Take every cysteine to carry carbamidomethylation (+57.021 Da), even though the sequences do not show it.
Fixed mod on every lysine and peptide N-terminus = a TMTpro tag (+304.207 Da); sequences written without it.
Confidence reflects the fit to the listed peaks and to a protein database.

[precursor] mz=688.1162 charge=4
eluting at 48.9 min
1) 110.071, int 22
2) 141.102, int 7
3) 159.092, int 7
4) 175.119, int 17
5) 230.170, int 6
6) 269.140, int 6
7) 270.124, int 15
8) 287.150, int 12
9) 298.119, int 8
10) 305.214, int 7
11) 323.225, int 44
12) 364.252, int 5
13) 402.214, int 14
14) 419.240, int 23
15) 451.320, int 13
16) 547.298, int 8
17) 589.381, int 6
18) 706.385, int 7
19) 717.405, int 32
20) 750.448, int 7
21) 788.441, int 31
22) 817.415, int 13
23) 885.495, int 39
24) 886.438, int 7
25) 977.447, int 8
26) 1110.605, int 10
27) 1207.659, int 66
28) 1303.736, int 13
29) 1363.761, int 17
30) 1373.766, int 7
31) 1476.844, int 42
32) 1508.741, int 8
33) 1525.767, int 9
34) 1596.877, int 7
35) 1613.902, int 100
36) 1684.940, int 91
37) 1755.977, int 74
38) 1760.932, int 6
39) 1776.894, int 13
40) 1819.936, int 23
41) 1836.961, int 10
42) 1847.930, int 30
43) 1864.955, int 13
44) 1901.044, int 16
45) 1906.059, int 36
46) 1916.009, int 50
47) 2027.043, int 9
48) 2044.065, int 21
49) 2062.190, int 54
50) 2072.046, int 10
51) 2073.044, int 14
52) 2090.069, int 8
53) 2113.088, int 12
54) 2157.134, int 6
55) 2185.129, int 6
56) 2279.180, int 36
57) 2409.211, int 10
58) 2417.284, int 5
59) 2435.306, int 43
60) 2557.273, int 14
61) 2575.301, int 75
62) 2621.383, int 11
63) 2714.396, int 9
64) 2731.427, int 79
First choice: QWSQCAAHLRPPGAPAGLQPFR [99%]
Mods: only the fixed ones | Chemical formula: C117[13C]7H190N36[15N]2O31S | Calculated monoisotopic mass: 2748.4355 Da | Precursor mass error: +0.1 ppm | Bond coverage: 16 of 21 | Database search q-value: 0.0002 | Organism: Rattus norvegicus
Interpreted peaks: 175.119 y1, 419.240 y3, 547.298 y4, 717.405 y6, 788.441 y7, 885.495 y8, 1110.605 y11, 1207.659 y12, 1363.761 y13, 1476.844 y14, 1613.902 y15, 1684.940 y16, 1755.977 y17, 1916.009 y18, 2044.065 y19, 706.385 b3, 1864.955 b14, 2090.069 b17, 402.214 y3-NH3, 1596.877 y15-NH3, 2027.043 y19-NH3, 2113.088 y20-H2O, 817.415 b4-NH3, 977.447 b5-NH3, 1525.767 b10-NH3, 1776.894 b13-NH3, 1847.930 b14-NH3, 2072.046 b17-H2O, 2073.044 b17-NH3, 2185.129 b18-H2O, 1836.961 a14, 110.071 immonium H, 159.092 immonium W, 305.214 whole tag

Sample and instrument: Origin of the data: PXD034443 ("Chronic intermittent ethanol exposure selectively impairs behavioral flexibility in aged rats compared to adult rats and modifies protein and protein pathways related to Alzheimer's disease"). Sampled organism(s): Rattus norvegicus. Sample details: material: hippocampus; time: young adult (8 weeks old at start); tmt mix: ethanol gavage and water gavage rats; fraction: 13. Enzyme: trypsin. The data come from Q Exactive HF.